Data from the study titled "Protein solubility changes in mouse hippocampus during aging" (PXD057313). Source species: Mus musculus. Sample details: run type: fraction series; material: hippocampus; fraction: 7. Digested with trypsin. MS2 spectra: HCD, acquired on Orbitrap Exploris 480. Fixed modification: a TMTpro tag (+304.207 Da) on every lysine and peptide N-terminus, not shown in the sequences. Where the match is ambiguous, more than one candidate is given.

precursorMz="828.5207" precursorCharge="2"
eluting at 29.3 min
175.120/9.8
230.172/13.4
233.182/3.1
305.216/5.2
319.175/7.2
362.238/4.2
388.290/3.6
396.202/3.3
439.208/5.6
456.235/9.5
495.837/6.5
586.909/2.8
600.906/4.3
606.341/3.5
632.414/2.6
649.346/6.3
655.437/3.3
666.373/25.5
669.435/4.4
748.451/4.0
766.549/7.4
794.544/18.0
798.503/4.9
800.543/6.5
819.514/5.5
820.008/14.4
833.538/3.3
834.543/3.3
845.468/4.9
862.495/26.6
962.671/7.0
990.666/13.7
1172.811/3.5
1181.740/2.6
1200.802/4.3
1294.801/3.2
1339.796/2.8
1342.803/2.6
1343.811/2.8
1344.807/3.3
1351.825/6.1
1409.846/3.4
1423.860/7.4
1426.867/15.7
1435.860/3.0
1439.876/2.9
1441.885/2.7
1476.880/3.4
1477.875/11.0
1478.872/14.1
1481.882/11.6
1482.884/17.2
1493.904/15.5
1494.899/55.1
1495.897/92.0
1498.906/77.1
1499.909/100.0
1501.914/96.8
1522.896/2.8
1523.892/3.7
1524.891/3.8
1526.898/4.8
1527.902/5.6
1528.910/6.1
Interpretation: GKPVPIHGSR, confident, 99%
Mods: only the fixed ones
Chemical formula: C62[13C]14H128N18[15N]4O18
Monoisotopic mass: 1655.0128 Da
Mass error: +8.5 ppm
Matched intensity: 23%
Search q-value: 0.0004
Taxon: Mus musculus
Neutral mass: 1655.027 Da
Order taken from the database: P3-V4, P5-I6, G8-S9
Peaks accounted for: 862.50: y8, 666.37: y6, 794.54: b2, 820.01: precursor-NH3 2+, 990.67: b4, 175.12: y1, 456.24: y4, 766.55: a2, 319.18: y3, 962.67: a4, 649.35: y6-NH3, 439.21: y4-NH3, 819.51: precursor-H2O 2+, 305.22: whole tag, 845.47: y8-NH3, 669.44: b7 2+, 1200.80: b6, 600.91: b6 2+, 362.24: b1, 1172.81: a6, 1294.80: y9